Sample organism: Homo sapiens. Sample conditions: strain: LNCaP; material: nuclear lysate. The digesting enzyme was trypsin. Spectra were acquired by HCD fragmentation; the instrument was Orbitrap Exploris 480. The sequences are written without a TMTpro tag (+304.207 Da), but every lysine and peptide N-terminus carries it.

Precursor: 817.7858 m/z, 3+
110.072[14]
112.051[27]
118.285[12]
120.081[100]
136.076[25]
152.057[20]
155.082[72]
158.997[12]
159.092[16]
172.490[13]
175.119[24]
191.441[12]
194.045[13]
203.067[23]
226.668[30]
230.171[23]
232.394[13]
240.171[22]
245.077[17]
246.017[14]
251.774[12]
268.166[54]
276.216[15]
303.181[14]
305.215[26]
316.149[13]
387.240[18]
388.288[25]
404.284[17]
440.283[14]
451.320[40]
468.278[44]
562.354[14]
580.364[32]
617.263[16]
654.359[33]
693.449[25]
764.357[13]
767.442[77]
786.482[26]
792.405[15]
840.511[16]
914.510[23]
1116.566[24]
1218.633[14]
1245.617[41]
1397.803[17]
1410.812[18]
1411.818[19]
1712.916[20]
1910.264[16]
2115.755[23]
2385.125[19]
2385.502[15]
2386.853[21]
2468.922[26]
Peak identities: immonium F (120.081), immonium Y (136.076), immonium W (159.092), int. PGL (268.166), tag ion (305.215), a1 (440.283), y1 (451.320), b1 (468.278), y2-18 (562.354), y2 (580.364), b2 (654.359), y3 (693.449), b3 (767.442), y4 (840.511), b4 (914.510), b6 (1116.566), b7 (1245.617)
Putative peptide: YWLFSDEVPGLFIEK
Posterior probability: 99%
Also possible: nothing close
Calculated monoisotopic mass: 2450.3383 Da
Backbone bonds with an ion: 10 of 14
Protein: Tyrosine-protein kinase BAZ1B (BAZ1B, Q9UIG0)
Residues: 912-926